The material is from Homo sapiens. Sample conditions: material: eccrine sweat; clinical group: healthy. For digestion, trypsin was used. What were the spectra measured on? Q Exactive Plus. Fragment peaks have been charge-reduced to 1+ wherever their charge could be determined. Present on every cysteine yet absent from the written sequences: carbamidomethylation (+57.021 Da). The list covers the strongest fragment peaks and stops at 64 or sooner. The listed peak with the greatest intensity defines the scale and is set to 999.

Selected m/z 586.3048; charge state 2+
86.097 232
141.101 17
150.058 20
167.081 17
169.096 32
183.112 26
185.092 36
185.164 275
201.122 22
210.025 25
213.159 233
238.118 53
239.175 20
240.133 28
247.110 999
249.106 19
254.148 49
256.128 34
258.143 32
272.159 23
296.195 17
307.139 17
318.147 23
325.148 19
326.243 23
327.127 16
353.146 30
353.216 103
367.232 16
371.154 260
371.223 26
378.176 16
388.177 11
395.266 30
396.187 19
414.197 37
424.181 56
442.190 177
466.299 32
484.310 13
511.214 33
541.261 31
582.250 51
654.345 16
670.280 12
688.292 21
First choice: VIISAPSADAPM, probability 0.99
Modifications: none
Intensity explained: 81%
Backbone bonds with an ion: 6 of 11
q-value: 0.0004
Source protein: Glyceraldehyde-3-phosphate dehydrogenase (GAPDH, P04406)
Specificity: one end was not made by the enzyme
Order taken from the database: V1-I2, S4-A5, P6-D9
Annotated peaks:
mz,ion
86.097,immonium L/I
141.101,internal-AP-CO
150.058,y1
167.081,internal-PS-H2O
169.096,internal-AP
183.112,internal-IS-H2O
185.092,internal-PS
185.164,a2
201.122,internal-IS
213.159,b2
238.118,internal-SAP-H2O
247.110,y2
254.148,internal-ISA-H2O
256.128,internal-SAP
272.159,internal-ISA
318.147,y3
326.243,b3
371.154,internal-PSAD
395.266,b4-H2O
442.190,internal-PSADA
466.299,b5-H2O
484.310,b5
670.280,y7-H2O
688.292,y7